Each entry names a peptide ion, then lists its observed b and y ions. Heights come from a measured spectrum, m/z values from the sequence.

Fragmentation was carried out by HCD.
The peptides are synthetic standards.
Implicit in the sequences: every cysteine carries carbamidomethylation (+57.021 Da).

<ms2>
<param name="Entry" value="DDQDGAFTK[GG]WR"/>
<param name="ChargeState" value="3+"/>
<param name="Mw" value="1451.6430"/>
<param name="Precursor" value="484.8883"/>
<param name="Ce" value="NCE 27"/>
<moz>175.119 231.061 302.172 352.696 359.120 361.198 426.230 461.748 474.147 490.259 531.168 547.773 602.205 603.336 611.802 704.384 749.274 851.452 922.489 979.511 1094.538</moz>
<y>280 390 90 250 130 920 370 50 30 70 60 180 130 690 100 1000 40 390 70 100 60</y>
<ann>"y1" "b2" "y3++" "y4++" "b3" "y2" "y5++" "y6++" "b4" "y7++" "b5" "y8++" "b6" "y3" "y9++" "y4" "b7" "y5" "y6" "y7" "y8"</ann>
</ms2>

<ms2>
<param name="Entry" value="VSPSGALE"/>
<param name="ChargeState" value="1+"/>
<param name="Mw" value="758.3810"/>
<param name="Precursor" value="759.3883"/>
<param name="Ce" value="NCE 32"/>
<moz>148.060 187.108 261.145 371.193 389.203 428.214 476.235 499.251 573.288 612.335 660.320</moz>
<y>30 30 100 130 40 40 40 260 1000 120 110</y>
<ann>"y1" "b2" "y2" "b4" "y4" "b5" "y5" "b6" "y6" "b7" "y7"</ann>
</ms2>

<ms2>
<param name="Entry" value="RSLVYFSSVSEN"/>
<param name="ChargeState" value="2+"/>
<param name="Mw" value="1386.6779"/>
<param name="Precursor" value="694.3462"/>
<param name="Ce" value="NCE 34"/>
<moz>133.061 262.103 349.135 357.224 383.716 456.293 619.356 766.425 853.457 940.489 1039.557 1126.589 1255.632</moz>
<y>1000 120 220 100 80 610 1000 480 350 660 420 170 170</y>
<ann>"y1" "y2" "y3" "b3" "b6++" "b4" "b5" "b6" "b7" "b8" "b9" "b10" "b11"</ann>
</ms2>